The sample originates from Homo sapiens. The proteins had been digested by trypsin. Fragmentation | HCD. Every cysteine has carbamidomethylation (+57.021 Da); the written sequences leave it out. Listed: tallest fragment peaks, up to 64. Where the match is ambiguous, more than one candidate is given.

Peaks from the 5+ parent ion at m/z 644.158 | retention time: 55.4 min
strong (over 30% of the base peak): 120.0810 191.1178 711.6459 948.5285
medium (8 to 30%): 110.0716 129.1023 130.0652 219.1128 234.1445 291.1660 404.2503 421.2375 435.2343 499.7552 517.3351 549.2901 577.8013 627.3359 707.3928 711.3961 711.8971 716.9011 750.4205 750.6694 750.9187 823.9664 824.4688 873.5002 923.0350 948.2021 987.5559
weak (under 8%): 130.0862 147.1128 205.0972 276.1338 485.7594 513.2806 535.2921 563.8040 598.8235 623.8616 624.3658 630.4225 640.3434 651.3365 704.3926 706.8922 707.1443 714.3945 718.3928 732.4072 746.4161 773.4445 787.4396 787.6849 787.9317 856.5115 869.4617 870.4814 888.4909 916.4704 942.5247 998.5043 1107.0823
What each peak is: [(110.0716, "imm. H"), (120.0810, "imm. F"), (129.1023, "y1-H2O"), (130.0862, "y1-NH3"), (147.1128, "y1"), (191.1178, "a2"), (205.0972, "int FG"), (219.1128, "b2"), (234.1445, "y2"), (276.1338, "b3"), (291.1660, "y3"), (404.2503, "y4"), (517.3351, "y5"), (623.8616, "y11++"), (624.3658, "y11++ isotope"), (630.4225, "y6"), (704.3926, "y18+++"), (716.9011, "y12++"), (732.4072, "int PLRTYT"), (773.4445, "y13++"), (823.9664, "y14++"), (824.4688, "y14++ isotope"), (856.5115, "y8"), (873.5002, "y15++"), (923.0350, "y16++"), (987.5559, "y17++")]
ID: AFGVPLRTYTHEVVTLWYRAPEILLGSK
Probability: 99%
Theoretical neutral mass: 3215.7495 Da
Intensity explained: 50%
Species: Homo sapiens
Neutral mass: 3215.754 Da
Residues whose order the peaks leave open: A1-F2, V4-T10, Y18-A20, P21-E22